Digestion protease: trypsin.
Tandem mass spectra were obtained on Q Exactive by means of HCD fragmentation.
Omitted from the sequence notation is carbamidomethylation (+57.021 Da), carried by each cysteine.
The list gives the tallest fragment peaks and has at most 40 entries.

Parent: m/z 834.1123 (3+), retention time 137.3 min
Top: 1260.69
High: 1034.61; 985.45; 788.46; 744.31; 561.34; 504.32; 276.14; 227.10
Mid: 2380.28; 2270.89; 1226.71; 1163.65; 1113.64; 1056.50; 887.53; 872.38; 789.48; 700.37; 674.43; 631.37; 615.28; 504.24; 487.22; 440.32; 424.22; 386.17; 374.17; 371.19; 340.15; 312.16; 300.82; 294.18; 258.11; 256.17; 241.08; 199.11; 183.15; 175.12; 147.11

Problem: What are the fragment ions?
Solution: 147.11 y(1), 294.18 y(2), 504.32 y(4), 561.34 y(5), 674.43 y(6), 788.46 y(7), 887.53 y(8), 1034.61 y(9), 1163.65 y(10), 1260.69 y(11), 340.15 b(3), 487.22 b(4), 615.28 b(5), 744.31 b(6), 872.38 b(7), 985.45 b(8), 1056.50 b(9), 312.16 a(3), 199.11 internal-PE-CO, 227.10 internal-PE, 256.17 internal-LAA, 258.11 internal-QE, 276.14 internal-FQ, 371.19 internal-EQL, 374.17 internal-PEF, 386.17 internal-QEQ, 504.24 internal-DIFQ

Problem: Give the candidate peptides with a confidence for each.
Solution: (-17.03)-QDIFQEQLAAIPEFVNLGPLFK [almost certain]

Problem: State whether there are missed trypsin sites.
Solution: No, none.

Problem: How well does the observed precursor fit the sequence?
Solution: Taking 834.1089 as the calculated m/z, the error equals +4.0 ppm.

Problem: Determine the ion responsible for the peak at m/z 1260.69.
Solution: What appears at m/z 1260.69 is y(11), namely the last 11 residues (PEFVNLGPLFK), charge 1+.